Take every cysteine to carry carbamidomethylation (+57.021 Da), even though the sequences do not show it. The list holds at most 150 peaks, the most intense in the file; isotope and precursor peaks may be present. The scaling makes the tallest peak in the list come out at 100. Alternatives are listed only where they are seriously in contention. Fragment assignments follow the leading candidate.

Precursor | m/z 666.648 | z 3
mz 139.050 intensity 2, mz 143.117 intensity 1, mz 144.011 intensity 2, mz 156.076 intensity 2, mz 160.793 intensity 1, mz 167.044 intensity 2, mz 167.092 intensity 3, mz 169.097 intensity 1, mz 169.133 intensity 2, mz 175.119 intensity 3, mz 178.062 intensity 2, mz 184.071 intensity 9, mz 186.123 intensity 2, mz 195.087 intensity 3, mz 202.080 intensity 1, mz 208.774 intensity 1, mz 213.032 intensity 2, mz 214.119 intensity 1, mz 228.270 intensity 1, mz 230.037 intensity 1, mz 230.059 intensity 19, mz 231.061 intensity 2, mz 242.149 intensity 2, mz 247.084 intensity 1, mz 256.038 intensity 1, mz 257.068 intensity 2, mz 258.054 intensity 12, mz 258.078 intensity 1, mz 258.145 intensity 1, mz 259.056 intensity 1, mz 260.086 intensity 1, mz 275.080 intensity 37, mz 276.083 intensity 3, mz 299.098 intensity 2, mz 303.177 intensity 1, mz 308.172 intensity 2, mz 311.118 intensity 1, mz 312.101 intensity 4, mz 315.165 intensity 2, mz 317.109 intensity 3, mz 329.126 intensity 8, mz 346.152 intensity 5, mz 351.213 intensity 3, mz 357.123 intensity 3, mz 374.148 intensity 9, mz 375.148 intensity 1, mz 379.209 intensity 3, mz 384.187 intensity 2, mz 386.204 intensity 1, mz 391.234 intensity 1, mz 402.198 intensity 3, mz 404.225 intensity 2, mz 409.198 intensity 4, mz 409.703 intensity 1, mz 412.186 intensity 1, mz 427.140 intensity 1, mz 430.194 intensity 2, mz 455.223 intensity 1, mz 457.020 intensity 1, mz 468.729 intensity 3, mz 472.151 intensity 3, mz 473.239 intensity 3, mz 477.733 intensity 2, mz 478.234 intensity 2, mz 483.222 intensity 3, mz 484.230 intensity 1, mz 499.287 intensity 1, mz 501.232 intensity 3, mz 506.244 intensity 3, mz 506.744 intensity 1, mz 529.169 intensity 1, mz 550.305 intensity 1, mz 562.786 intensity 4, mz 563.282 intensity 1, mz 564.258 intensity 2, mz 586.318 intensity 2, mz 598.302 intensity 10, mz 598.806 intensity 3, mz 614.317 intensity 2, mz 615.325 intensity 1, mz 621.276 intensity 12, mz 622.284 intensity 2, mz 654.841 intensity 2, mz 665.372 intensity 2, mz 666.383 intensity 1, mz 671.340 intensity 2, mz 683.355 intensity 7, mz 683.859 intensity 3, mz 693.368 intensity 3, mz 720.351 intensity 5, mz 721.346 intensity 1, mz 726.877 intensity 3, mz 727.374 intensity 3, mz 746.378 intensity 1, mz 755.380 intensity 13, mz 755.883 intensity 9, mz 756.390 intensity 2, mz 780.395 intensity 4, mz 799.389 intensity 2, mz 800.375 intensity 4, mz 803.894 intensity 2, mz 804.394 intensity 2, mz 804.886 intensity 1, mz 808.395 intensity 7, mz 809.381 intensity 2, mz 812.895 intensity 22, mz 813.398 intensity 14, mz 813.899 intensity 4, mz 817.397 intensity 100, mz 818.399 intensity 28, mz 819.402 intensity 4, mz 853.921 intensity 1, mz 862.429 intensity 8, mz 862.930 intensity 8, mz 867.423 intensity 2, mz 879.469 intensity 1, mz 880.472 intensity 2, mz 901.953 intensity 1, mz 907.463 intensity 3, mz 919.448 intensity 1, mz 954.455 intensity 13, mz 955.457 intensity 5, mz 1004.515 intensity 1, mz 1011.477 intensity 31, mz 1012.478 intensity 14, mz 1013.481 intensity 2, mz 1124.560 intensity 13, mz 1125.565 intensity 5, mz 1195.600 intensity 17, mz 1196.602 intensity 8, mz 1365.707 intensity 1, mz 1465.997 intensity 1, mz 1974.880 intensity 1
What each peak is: GH-CO internal (167.09), y1 (175.12), GSG-H2O internal (184.07), NV-CO internal (186.12), GH internal (195.09), GSG internal (202.08), NV internal (214.12), GIA internal (242.15), a2 (247.08), b2-H2O (257.07), b2-NH3 (258.05), SGI internal (258.15), b2-NH3 isotope (259.06), N[+0.9840]GS internal (260.09), b2 (275.08), b2 isotope (276.08), y3 (303.18), LGH internal (308.17), GSGI internal (315.17), N[+0.9840]GSG internal (317.11), a3 (346.15), b3-NH3 (357.12), b3 (374.15), b3 isotope (375.15), ALGH internal (379.21), y4 (404.23), y8++ (409.20), y8++ isotope (409.70), y9-H2O++ (468.73), b4-NH3 (472.15), y9++ (477.73), y10++ (506.24), y10++ isotope (506.74), b5-NH3 (529.17), y11++ (562.79), y5 (564.26), y12++ (598.30), y12++ isotope (598.81), y6 (621.28), y6 isotope (622.28), y13++ (654.84), y14++ (683.36), y14++ isotope (683.86), y7 (720.35), y15++ (726.88), y15++ isotope (727.37), y16-H2O++ (746.38), y16++ (755.38), y16++ isotope (755.88), y16++ 2nd isotope (756.39), y8-H2O (799.39), y8-NH3 (800.38), y17-H2O++ (803.89), y17-H2O++ isotope (804.39), y17++ (812.90), y17++ isotope (813.40), y17++ 2nd isotope (813.90), y8 (817.40), y8 isotope (818.40), y8 2nd isotope (819.40), y18-NH3++ (853.92), y18++ (862.43), y18++ isotope (862.93), y19++ (919.45), y9 (954.46), y9 isotope (955.46), y10 (1011.48), y10 isotope (1012.48), y10 2nd isotope (1013.48), y11 (1124.56), y11 isotope (1125.57), y12 (1195.60), y12 isotope (1196.60), y14 (1365.71)
Top hit: CNVN[+0.9840]GSGIALGHPVGCTGAR (very strong, 99%)
Modifications: deamidation on N4 | Calculated monoisotopic mass: 1996.9207 Da | Cleavages seen: 18 of 19 | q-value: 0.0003

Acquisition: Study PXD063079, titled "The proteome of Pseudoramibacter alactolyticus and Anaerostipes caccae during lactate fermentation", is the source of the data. Species listed for the study: Anaerostipes caccae and Pseudoramibacter alactolyticus. The sample: material: cells; time: mid-exponential phase. Proteins were proteolysed with trypsin. Precursors were fragmented using HCD; instrument: Q Exactive.